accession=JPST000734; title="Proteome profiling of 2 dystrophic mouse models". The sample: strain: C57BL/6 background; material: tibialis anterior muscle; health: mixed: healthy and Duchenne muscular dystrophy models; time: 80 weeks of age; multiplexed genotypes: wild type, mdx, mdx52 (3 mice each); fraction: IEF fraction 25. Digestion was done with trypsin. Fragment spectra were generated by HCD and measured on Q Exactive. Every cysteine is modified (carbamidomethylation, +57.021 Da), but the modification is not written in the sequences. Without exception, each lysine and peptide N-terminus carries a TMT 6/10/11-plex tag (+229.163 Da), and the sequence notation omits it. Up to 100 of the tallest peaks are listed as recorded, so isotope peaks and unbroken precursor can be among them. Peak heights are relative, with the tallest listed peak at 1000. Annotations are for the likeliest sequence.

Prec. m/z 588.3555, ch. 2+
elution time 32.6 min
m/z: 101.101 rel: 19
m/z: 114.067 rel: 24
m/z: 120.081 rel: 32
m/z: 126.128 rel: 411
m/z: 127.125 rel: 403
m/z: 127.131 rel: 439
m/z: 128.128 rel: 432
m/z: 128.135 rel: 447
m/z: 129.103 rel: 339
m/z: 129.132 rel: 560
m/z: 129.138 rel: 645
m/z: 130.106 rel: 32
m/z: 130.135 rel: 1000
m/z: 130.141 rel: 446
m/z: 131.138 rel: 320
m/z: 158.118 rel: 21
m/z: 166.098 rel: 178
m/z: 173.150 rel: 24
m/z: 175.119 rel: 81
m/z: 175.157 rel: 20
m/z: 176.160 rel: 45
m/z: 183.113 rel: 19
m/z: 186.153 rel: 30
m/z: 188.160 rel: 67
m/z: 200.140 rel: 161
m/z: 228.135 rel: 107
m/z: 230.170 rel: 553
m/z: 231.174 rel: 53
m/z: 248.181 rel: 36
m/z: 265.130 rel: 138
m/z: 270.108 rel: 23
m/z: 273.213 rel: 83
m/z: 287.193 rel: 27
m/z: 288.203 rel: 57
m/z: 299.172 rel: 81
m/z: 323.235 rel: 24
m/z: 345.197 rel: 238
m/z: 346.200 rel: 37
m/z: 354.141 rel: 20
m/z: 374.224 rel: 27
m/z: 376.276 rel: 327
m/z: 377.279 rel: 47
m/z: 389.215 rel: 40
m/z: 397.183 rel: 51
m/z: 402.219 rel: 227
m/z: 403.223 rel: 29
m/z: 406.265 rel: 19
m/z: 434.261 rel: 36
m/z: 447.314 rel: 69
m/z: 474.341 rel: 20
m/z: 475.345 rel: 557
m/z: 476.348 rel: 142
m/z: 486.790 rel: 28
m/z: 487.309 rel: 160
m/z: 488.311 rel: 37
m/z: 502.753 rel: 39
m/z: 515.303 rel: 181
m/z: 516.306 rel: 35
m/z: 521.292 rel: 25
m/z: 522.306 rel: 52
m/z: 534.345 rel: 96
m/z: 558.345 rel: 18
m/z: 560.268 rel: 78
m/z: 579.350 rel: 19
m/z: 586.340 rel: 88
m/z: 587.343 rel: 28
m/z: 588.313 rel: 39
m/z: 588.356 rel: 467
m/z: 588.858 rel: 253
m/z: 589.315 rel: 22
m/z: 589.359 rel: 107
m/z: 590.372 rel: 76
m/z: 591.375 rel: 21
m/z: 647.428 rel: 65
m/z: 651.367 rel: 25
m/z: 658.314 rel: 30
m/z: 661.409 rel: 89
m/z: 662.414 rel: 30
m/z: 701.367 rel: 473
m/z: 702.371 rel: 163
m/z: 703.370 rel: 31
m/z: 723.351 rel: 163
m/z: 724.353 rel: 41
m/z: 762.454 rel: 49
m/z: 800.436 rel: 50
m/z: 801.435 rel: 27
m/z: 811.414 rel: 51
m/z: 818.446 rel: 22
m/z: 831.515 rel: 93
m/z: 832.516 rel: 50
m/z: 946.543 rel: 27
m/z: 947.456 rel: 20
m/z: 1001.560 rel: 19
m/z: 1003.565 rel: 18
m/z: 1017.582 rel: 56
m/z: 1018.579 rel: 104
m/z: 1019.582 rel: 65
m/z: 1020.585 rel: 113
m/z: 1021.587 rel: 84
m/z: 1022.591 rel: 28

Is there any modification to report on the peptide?
No modification to report.

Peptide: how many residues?
The peptide has 7 residues.

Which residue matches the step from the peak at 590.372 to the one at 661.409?
The residue mass of alanine (A) is 71.037, which matches the gap of 71.037.

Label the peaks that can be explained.
376.28: y1 +K
475.35: y2 +V
590.37: y3 +D
661.41: y4 +A
831.52: y6 +GI
345.20: b1 +D
402.22: b2 +G
515.30: b3 +I
586.34: b4 +A
701.37: b5 +D
800.44: b6 +V
374.22: a2
487.31: a3
558.35: a4
579.35: prec-H2O++
588.36: prec++
230.17: whole tag
126.13: reporter
127.13: reporter
127.13: reporter
128.13: reporter
128.14: reporter
129.13: reporter
129.14: reporter
130.14: reporter
130.14: reporter
131.14: reporter
231.17: whole tag isotope
346.20: b1 isotope
377.28: y1 isotope
403.22: b2 isotope
476.35: y2 isotope
488.31: a3 isotope
516.31: b3 isotope
587.34: b4 isotope
588.86: prec++ isotope
589.36: prec++ 2nd isotope
591.38: y3 isotope
662.41: y4 isotope
702.37: b5 isotope
703.37: b5 2nd isotope
801.44: b6 isotope
832.52: y6 isotope

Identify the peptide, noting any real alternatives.
DGIADVK [0.99]

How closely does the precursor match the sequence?
The calculated m/z is 588.3554, so the error is +0.1 ppm.